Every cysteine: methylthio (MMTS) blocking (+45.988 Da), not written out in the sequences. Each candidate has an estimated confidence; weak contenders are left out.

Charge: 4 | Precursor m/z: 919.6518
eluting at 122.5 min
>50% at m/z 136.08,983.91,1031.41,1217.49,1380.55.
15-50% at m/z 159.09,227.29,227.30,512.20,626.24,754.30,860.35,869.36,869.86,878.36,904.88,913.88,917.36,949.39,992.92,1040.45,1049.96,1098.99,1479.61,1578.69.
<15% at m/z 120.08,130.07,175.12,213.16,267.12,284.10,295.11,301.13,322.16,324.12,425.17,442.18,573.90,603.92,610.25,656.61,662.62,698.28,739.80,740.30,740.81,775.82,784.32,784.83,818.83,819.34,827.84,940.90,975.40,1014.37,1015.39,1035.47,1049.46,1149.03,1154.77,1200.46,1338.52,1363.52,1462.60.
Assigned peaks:
y1	175.12
y2	324.12
y3	425.17
y4	512.20
y5	626.24
y6	754.30
y7	917.36
y8	1031.41
y9	1217.49
y10	1380.55
y11	1479.61
y12	1578.69
b2	295.11
b3	442.18
b11	1338.52
b12^2+	698.28
b14^2+	784.32
b15^2+	827.84
b16^2+	878.36
b17^2+	913.88
b18^2+	949.39
b19^2+	992.92
b20^2+	1049.46
b21^2+	1098.99
y8-17	1014.37
y9-17	1200.46
y10-17	1363.52
y11-17	1462.60
b13-18^2+	739.80
b15-18^2+	818.83
b16-18^2+	869.36
b17-18^2+	904.88
b19-18^2+	983.91
b20-18^2+	1040.45
a2	267.12
int IV	213.16
int WN	301.13
imm. F	120.08
imm. Y	136.08
imm. W	159.09
b13-18^2+ 13C	740.30
b14^2+ 13C	784.83
b15-18^2+ 13C	819.34
b16-18^2+ 13C	869.86
y8-17 13C	1015.39
b20^2+ 13C	1049.96
Call: MYFLTAHHCGMGTASTAASIVVYWNYQNSTCR [0.99]
Modifications: only the fixed ones | Molecular formula: C159H235N43O46S6 | Monoisotopic mass: 3674.5696 Da | Intensity explained: 83% | Backbone bonds with an ion: 22 of 31 | Residues the ladder does not order: M1-Y2, L4-M11, T13-A14

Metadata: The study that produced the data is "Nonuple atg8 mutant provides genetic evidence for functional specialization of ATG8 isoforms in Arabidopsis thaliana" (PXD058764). Sample source (organism): Arabidopsis thaliana. The study tests whether the nine ATG8 isoforms of Arabidopsis thaliana have specialised functions, using a nonuple atg8 mutant complemented with single isoforms. Proximity labelling proteomics (TurboID fused to ATG8A or ATG8H, with TurboID alone as control) in seedlings under nitrogen starvation or control medium identifies isoform-specific interactors. The sample: strain: Col-0; material: seedlings, 7-day-old; extract: streptavidin pull-down of biotinylated proteins, on-bead trypsin digest. Enzyme: trypsin. Instrument: Orbitrap Exploris 480, HCD.